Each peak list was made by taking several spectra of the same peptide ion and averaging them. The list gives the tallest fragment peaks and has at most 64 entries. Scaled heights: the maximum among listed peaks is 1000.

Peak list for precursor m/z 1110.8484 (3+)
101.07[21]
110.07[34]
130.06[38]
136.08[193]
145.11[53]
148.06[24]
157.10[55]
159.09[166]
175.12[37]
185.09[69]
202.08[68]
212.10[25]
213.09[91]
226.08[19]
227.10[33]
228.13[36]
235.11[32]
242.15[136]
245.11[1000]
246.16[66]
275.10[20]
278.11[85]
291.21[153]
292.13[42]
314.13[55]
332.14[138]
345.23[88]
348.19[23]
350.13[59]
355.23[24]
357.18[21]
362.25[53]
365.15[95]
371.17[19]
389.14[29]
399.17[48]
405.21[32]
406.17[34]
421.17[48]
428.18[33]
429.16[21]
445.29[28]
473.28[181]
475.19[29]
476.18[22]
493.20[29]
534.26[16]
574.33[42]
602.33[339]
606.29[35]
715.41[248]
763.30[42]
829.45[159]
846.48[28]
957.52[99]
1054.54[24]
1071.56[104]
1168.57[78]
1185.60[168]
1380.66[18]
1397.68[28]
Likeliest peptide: [+144.1021]-TVQELNQNNPDWSNYGEYAILQYNSPE (prob. 99%)
Mods: an iTRAQ 4-plex tag on the N-terminus; Calculated mass: 3329.5235 Da
What each peak is:
101.07[21] [Imm-Q]
110.07[34] [?]
130.06[38] [?]
136.08[193] [Imm-Y]
145.11[53] [whole tag]
148.06[24] [y(1)]
157.10[55] [internal SP-CO]
159.09[166] [Imm-W]
175.12[37] [?]
185.09[69] [internal SP]
202.08[68] [internal SN]
212.10[25] [internal NP]
213.09[91] [internal PD]
226.08[19] [?]
227.10[33] [y(2)-H2O]
228.13[36] [internal VQ]
235.11[32] [internal YA]
242.15[136] [internal LQ]
245.11[1000] [y(2)]
246.16[66] [b(1)]
275.10[20] [?]
278.11[85] [internal NY]
291.21[153] [?]
292.13[42] [internal QY]
314.13[55] [y(3)-H2O]
332.14[138] [y(3)]
345.23[88] [b(2)]
348.19[23] [internal YAI]
350.13[59] [internal YGE]
355.23[24] [internal ILQ]
357.18[21] [internal VQE]
362.25[53] [?]
365.15[95] [internal SNY]
371.17[19] [?]
389.14[29] [internal DWS]
399.17[48] [internal PDW]
405.21[32] [internal LQY]
406.17[34] [internal QYN]
421.17[48] [internal GEYA]
428.18[33] [y(4)-H2O]
429.16[21] [y(4)-NH3]
445.29[28] [a(3)]
473.28[181] [b(3)]
475.19[29] [?]
476.18[22] [?]
493.20[29] [internal QYNS]
534.26[16] [?]
574.33[42] [a(4)]
602.33[339] [b(4)]
606.29[35] [?]
715.41[248] [b(5)]
763.30[42] [internal PDWSNY]
829.45[159] [b(6)]
846.48[28] [?]
957.52[99] [b(7)]
1054.54[24] [b(8)-NH3]
1071.56[104] [b(8)]
1168.57[78] [b(9)-NH3]
1185.60[168] [b(9)]
1380.66[18] [b(11)-NH3]
1397.68[28] [b(11)]

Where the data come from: The sample originates from Plasmodium falciparum. The fragments were produced by HCD.